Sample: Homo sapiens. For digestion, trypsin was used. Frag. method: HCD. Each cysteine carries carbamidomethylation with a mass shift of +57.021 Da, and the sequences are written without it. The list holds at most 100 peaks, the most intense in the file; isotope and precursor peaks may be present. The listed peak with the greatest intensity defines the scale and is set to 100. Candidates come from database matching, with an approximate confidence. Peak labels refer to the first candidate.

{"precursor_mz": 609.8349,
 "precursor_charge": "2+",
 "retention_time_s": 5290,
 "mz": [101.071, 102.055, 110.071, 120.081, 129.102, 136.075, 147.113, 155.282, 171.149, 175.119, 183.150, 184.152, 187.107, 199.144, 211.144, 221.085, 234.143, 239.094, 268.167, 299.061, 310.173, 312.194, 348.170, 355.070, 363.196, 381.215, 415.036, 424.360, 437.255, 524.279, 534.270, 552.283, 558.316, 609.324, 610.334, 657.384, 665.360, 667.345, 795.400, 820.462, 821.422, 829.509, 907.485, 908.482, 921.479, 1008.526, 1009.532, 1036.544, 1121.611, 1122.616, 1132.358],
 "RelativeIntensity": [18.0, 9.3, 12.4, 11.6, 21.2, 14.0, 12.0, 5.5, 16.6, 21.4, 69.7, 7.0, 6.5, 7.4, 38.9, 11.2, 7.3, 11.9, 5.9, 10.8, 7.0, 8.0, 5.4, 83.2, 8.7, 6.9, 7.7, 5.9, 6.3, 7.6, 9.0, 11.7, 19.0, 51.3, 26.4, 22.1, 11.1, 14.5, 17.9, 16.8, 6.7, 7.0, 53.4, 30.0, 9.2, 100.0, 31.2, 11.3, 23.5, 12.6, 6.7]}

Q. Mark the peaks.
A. 175.119: y1, 558.316: y4, 657.384: y5, 907.485: y7, 1008.526: y8, 1121.611: y9, 211.144: b2, 312.194: b3, 381.215: b4-H2O, 183.150: a2, 110.071: imm(H), 120.081: imm(F), 136.075: imm(Y), 184.152: a2 isotope, 908.482: y7 isotope, 1009.532: y8 isotope, 1122.616: y9 isotope

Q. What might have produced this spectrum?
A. PLTSYVFHVR [firm]